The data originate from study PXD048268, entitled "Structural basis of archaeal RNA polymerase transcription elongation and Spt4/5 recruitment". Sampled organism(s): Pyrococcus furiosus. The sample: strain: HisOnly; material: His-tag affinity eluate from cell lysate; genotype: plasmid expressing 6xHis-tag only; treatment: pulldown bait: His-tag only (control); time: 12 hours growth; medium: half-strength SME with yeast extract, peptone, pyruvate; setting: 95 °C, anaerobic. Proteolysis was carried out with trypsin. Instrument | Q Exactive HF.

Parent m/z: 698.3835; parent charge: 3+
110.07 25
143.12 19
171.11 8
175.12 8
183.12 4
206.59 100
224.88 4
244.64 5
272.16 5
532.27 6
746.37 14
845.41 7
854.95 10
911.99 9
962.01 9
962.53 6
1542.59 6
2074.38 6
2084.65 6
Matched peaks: 175.12 = y1 +R; 532.27 = y4 +EVE; 746.37 = y6 +VD; 854.95 = y15^2; 962.01 = y17^2 +TI; 171.11 = b2 +AV; 272.16 = b3 +T; 143.12 = a2; 110.07 = immonium H
Best hit: AVTILIRGGTEHVVDEVER
Est. probability: 0.90
Close rivals: -
PTMs: none; Elemental formula: C90H153N27O30; Precursor mass error: +0.5 ppm; Explained intensity: 41%; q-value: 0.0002; Protein match: Thermosome subunit (PFDSM3638_09940, A0A5C0XS07); Precursor neutral mass: 2092.129 Da